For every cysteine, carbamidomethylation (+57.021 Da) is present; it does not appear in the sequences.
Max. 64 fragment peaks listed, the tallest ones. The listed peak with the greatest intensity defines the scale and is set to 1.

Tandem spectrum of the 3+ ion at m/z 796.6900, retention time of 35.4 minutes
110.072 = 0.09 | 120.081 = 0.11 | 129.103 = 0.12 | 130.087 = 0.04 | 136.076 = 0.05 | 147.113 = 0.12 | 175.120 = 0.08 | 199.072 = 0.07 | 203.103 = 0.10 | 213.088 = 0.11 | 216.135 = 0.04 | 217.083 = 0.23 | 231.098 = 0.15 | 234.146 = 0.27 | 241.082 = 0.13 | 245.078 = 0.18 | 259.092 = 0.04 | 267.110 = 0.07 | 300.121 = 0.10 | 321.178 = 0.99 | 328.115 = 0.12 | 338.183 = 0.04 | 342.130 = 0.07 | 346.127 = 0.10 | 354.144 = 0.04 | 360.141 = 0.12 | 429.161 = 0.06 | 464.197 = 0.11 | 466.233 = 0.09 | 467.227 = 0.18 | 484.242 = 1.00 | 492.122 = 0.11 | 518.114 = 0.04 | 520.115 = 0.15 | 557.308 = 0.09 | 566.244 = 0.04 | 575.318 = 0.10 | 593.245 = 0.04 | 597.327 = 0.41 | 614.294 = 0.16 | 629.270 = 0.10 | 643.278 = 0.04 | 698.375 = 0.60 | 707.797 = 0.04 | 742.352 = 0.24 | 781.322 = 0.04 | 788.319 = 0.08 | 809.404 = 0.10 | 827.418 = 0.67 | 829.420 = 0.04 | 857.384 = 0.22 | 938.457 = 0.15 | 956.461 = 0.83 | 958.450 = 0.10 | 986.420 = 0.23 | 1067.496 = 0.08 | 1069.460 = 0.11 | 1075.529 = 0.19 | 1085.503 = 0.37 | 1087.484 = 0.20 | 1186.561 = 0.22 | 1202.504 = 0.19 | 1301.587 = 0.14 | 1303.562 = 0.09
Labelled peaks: 147.113 y1 +K; 234.146 y2 +S; 321.178 y3 +S; 484.242 y4 +Y; 597.327 y5 +L; 698.375 y6 +T; 827.418 y7 +E; 956.461 y8 +E; 1085.503 y9 +E; 1186.561 y10 +T; 1301.587 y11 +D; 338.183 b3 +LSH; 467.227 b4 +E; 614.294 b5 +F; 742.352 b6 +Q; 857.384 b7 +D; 986.420 b8 +E; 1087.484 b9 +T; 1202.504 b10 +D; 1303.562 b11 +T; 781.322 b13++ +EE; 129.103 y1-H2O; 130.087 y1-NH3; 216.135 y2-H2O; 466.233 y4-H2O; 809.404 y7-H2O; 938.457 y8-H2O; 1067.496 y9-H2O; 1069.460 b9-H2O; 593.245 b10-NH3++; 643.278 b11-H2O++; 707.797 b12-H2O++; 199.072 internal TD-H2O; 203.103 internal ET-CO; 213.088 internal ET-H2O; 217.083 internal TD; 231.098 internal ET; 241.082 internal EE-H2O; 245.078 internal DE; 259.092 internal EE; 267.110 internal HE; 328.115 internal DET-H2O; 342.130 internal TEE-H2O; 346.127 internal DET; 354.144 internal SHE; 360.141 internal TEE; 110.072 immonium H; 120.081 immonium F; 136.076 immonium Y
Best match: LSHEFQDETDTEEETLYSSK [high]
Chemical formula: C101H150N24O43; Precursor error: +8.1 ppm; Share of listed intensity explained: 88%; Observed mass: 2387.048 Da; Stretches of unproven order: L1-H3

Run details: Source species: Homo sapiens. The technique used to fragment the peptides was HCD.